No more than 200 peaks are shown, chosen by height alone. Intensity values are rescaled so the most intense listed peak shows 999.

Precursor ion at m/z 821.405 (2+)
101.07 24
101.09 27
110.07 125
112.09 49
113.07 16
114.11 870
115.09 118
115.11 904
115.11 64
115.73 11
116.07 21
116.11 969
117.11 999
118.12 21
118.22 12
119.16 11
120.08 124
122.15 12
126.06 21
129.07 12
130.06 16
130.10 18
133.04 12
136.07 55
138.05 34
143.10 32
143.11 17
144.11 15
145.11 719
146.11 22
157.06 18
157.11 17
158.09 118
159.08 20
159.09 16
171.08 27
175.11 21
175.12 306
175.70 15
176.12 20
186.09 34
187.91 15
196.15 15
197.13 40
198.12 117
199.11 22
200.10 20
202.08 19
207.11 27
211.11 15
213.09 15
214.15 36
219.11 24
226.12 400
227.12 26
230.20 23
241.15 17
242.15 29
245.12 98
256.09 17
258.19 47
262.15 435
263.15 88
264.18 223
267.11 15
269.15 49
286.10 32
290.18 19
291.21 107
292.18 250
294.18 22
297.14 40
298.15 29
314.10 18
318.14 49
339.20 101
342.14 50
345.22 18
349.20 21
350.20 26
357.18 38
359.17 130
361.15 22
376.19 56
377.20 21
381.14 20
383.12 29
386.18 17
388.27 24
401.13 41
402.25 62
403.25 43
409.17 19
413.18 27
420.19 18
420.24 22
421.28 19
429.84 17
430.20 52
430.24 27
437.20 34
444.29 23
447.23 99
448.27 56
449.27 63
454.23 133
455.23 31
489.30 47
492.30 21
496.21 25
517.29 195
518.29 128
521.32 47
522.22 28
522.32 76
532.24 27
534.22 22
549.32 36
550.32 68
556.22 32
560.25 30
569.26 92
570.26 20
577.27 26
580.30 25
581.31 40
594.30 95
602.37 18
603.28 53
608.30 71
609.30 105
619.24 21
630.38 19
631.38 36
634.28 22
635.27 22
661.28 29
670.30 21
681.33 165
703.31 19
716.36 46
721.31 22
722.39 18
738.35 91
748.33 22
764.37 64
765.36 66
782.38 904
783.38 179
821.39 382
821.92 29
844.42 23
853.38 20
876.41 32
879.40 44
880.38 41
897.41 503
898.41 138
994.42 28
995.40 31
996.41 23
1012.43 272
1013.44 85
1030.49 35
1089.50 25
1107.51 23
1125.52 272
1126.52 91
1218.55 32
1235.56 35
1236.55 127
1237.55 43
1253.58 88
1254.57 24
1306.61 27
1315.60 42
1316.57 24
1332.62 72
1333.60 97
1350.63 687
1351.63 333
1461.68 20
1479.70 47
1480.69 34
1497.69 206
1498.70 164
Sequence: (itraq4)-FPQLDDTSFANSR
Estimated confidence: 0.99
Mods: an iTRAQ 4-plex tag on the N-terminus | Molecular formula: C69[13C]3H108N19[15N]O24 | Backbone bonds with an ion: 12 of 12 | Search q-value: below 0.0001 | Order not fixed by the main ion series: none
Identified fragments:
  101.07 imm. Q
  112.09 imm. R-NH3
  114.11 reporter
  115.11 reporter
  115.11 reporter
  116.11 reporter
  117.11 reporter
  118.12 reporter isotope
  120.08 imm. F
  145.11 intact tag
  146.11 intact tag isotope
  157.11 y1-H2O
  158.09 y1-NH3
  175.12 y1
  176.12 y1 isotope
  186.09 int. AN
  198.12 int. PQ-CO
  202.08 int. NS
  214.15 int. QL-CO
  219.11 int. FA
  226.12 int. PQ
  227.12 int. PQ isotope
  242.15 int. QL
  245.12 y2-NH3
  262.15 y2
  263.15 y2 isotope
  264.18 a1
  292.18 b1
  339.20 int. PQL
  357.18 int. QLD
  359.17 y3-NH3
  376.19 y3
  377.20 y3 isotope
  420.19 int. SFAN
  430.20 y4-NH3
  447.23 y4
  454.23 int. PQLD
  455.23 int. PQLD isotope
  489.30 a3
  517.29 b3
  518.29 b3 isotope
  569.26 int. PQLDD
  570.26 int. PQLDD isotope
  577.27 y5-NH3
  594.30 y5
  602.37 a4
  630.38 b4
  670.30 int. PQLDDT
  681.33 y6
  764.37 y7-H2O
  765.36 y7-NH3
  782.38 y7
  783.38 y7 isotope
  879.40 y8-H2O
  880.38 y8-NH3
  897.41 y8
  898.41 y8 isotope
  994.42 y9-H2O
  995.40 y9-NH3
  996.41 y9-NH3 isotope
  1012.43 y9
  1013.44 y9 isotope
  1030.49 b8-H2O
  1107.51 y10-H2O
  1125.52 y10
  1126.52 y10 isotope
  1235.56 y11-H2O
  1236.55 y11-NH3
  1237.55 y11-NH3 isotope
  1253.58 y11
  1332.62 y12-H2O
  1333.60 y12-NH3
  1350.63 y12
  1351.63 y12 isotope

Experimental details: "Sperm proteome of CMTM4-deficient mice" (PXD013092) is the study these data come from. Species of origin: Mus musculus. enzyme=trypsin. Instrument for these spectra: Q Exactive.